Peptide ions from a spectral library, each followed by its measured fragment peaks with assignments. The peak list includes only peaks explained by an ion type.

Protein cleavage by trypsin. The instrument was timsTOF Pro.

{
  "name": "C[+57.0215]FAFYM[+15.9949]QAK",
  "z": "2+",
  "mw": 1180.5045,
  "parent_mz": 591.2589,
  "Mz": [218.150, 280.109, 308.099, 328.196, 346.205, 361.129, 366.178, 379.140, 429.241, 439.162, 493.241, 526.204, 656.304, 739.373, 803.371, 810.409, 874.410],
  "height": [8, 64, 17, 10, 29, 8, 12, 53, 48, 26, 29, 10, 89, 76, 75, 73, 100],
  "ion": ["y2", "a2", "b2", "y3-H2O", "y3", "b3-H2O", "int(FAF)", "b3", "y4-CH4SO", "int(YM[+15.9949]Q)", "y4", "b4", "y5", "y6-CH4SO", "y6", "y7-CH4SO", "y7"]
}
How sure: almost certain, 99%

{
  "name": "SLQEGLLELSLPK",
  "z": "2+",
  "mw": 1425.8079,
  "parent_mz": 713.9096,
  "Mz": [329.177, 356.216, 440.209, 444.278, 458.221, 515.238, 557.360, 604.844, 686.408, 799.486, 852.433, 969.595, 1098.631, 1208.684, 1226.688],
  "height": [28, 11, 9, 26, 13, 9, 43, 84, 65, 100, 65, 82, 79, 12, 13],
  "ion": ["b3", "int(LLE)", "b4-H2O", "y4", "b4", "b5", "y5", "y11-H2O²⁺", "y6", "y7", "b8-H2O", "y9", "y10", "y11-H2O", "y11"]
}
How sure: almost certain, 99%

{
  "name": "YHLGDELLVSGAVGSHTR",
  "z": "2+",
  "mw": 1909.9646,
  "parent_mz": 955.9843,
  "Mz": [301.131, 414.209, 557.270, 586.259, 715.302, 784.412, 828.386, 871.432, 941.478, 970.503, 1040.530, 1041.537, 1083.592, 1196.667, 1497.751, 1610.839, 1747.905, 1910.963],
  "height": [5, 3, 3, 5, 3, 1, 3, 6, 2, 4, 2, 2, 1, 1, 1, 4, 4, 100],
  "ion": ["b2", "b3", "y5", "b5", "b6", "y8", "b7", "y9", "b8", "y10", "b9", "b9 iso1", "y11", "y12", "y15", "y16", "y17", "precursor"]
}
How sure: almost certain, 99%

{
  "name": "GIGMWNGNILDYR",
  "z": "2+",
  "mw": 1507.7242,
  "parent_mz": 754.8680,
  "Mz": [228.131, 301.127, 318.125, 338.179, 359.173, 432.167, 453.207, 517.252, 545.251, 566.290, 575.788, 641.305, 642.267, 660.802, 679.374, 745.863, 793.417, 850.437, 926.410, 946.467, 947.449, 964.478, 1133.535, 1150.558, 1281.600, 1338.619, 1451.689],
  "height": [5, 4, 6, 29, 5, 9, 24, 10, 9, 34, 7, 5, 12, 4, 19, 5, 21, 89, 6, 11, 10, 100, 30, 75, 8, 23, 6],
  "ion": ["b3", "int(WN)", "int(MW)", "y2", "b4", "int(MWN)", "y3", "a5", "b5", "y4", "y9²⁺", "y10²⁺", "b6-NH3", "y11-H2O²⁺", "y5", "precursor-H2O²⁺", "y6", "y7", "b9-NH3", "y8-H2O", "y8-NH3", "y8", "y9-NH3", "y9", "y10", "y11", "y12"]
}
How sure: almost certain, 99%